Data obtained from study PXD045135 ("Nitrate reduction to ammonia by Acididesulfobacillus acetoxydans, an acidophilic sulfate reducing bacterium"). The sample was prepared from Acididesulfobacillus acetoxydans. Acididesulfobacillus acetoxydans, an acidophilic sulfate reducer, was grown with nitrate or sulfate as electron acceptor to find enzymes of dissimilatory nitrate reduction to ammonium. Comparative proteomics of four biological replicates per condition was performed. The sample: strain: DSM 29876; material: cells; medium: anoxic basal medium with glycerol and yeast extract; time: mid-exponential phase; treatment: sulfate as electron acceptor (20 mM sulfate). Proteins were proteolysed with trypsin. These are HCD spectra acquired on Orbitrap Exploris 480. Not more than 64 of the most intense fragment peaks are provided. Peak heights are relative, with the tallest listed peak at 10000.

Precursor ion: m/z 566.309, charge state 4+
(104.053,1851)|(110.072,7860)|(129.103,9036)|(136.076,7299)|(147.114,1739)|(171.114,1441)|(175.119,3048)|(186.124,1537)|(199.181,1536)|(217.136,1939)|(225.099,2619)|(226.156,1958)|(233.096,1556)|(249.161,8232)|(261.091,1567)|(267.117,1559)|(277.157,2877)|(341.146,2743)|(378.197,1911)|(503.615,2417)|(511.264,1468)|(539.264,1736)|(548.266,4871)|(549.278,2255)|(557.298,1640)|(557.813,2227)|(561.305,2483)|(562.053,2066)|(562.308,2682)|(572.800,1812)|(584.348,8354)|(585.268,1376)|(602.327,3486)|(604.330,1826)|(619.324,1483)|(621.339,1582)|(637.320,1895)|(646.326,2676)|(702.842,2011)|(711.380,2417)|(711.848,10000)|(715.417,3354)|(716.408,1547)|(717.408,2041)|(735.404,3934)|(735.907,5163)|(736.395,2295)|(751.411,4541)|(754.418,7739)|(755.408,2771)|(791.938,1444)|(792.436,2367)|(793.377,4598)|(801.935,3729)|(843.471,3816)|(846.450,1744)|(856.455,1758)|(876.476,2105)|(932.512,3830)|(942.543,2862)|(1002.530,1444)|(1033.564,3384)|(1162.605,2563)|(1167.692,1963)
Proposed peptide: HSTGKPFPQDPKVQLNEAIR
Chance of being right: 90%
Modifications: none; Chemical formula: C100H160N30O30; Organism: Acididesulfobacillus acetoxydans; Precursor neutral mass: 2261.207 Da; Order not fixed by the main ion series: H1-S2, T3-K5, P6-F7, P8-D10, P11-K12, N16-I19
Fragment assignments: [(110.07, "imm. H"), (175.12, "y1"), (225.10, "b2"), (341.15, "PQD internal"), (378.20, "b7^2"), (511.26, "b5"), (539.26, "b10-18^2"), (548.27, "b10^2"), (562.05, "prec-17^4"), (562.31, "prec-17^4 isotope"), (584.35, "y10^2"), (585.27, "PFPQD internal"), (602.33, "y5"), (715.42, "y6"), (754.42, "y13^2"), (843.47, "y7"), (876.48, "y15^2"), (942.54, "y8"), (1167.69, "y10")]